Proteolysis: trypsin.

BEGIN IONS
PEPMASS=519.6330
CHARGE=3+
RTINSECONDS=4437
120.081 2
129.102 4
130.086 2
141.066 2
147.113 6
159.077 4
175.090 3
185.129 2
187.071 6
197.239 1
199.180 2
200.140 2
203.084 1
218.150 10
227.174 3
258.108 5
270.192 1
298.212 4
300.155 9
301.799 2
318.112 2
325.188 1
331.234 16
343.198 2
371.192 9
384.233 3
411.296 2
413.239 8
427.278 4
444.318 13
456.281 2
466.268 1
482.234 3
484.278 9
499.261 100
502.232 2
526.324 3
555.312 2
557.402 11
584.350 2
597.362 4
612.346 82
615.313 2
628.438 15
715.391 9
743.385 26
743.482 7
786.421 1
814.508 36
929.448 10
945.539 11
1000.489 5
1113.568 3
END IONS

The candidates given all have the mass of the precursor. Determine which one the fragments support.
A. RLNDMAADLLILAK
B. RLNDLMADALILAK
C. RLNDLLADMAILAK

Choose B, RLNDLMADALILAK. b and y ions that find a matching peak: 10 for A, 16 for B and 10 for C.

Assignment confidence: 0.99
Fragment matches: 129.10 (y1-H2O) | 130.09 (y1-NH3) | 147.11 (y1) | 159.08 (int AD-CO) | 175.09 (int MA-CO) | 185.13 (int AL) | 187.07 (int AD) | 199.18 (int LI-CO) | 200.14 (y2-H2O) | 203.08 (int MA) | 218.15 (y2) | 227.17 (int LI) | 258.11 (int ADA) | 270.19 (b2) | 298.21 (int ALI) | 300.16 (int DAL) | 318.11 (int MAD) | 331.23 (y3) | 371.19 (int ADAL) | 384.23 (b3) | 411.30 (int ALIL) | 413.24 (int DALI) | 444.32 (y4) | 482.23 (b4-NH3) | 499.26 (b4) | 557.40 (y5) | 584.35 (a5) | 612.35 (b5) | 628.44 (y6) | 715.39 (a6) | 743.39 (b6) | 814.51 (y8) | 929.45 (b8) | 945.54 (y9) | 1000.49 (b9) | 1113.57 (b10)